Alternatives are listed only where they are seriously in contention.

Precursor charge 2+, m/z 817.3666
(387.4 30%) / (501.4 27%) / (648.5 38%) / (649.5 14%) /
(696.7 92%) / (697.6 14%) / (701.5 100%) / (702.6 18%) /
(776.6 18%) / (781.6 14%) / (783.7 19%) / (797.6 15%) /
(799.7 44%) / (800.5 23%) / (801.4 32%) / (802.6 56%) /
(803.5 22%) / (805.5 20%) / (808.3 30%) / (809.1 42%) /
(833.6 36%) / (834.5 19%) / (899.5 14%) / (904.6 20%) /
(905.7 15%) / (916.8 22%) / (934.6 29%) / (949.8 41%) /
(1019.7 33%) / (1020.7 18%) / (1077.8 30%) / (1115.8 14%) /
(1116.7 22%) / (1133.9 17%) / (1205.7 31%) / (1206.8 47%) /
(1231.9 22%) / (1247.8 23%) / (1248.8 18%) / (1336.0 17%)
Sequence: ELWGEDAGQFNPDR 99%
Bonds covered: 9 of 13
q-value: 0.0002
Observed mass: 1632.719 Da
Order taken from the database: E1-L2, G4-E5, P12-R14
Assigned peaks:
mz,ion
387.4,y(3)
501.4,y(4)
648.5,y(5)
649.5,y(5) isotope
696.7,y(12) 2+
776.6,y(6)
801.4,b(7)
808.3,precursor-H2O 2+
833.6,y(7)
834.5,y(7) isotope
904.6,y(8)
1019.7,y(9)
1020.7,y(9) isotope
1116.7,b(10)-NH3
1205.7,y(11)
1247.8,b(11)
1248.8,b(11) isotope

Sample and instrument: The sample analysed here came from Selaginella moellendorffii. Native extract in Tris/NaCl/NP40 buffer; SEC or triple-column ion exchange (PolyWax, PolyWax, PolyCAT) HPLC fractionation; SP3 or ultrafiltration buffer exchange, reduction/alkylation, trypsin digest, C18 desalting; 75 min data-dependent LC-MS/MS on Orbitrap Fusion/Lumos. Sample details: run type: fraction series; material: green tissue; extract: native protein extract, size exclusion chromatography; fraction: SEC fraction 04. Protease: trypsin. Instrument for these spectra: Orbitrap Fusion Lumos. Expect fragment mass errors of up to 0.5 m/z.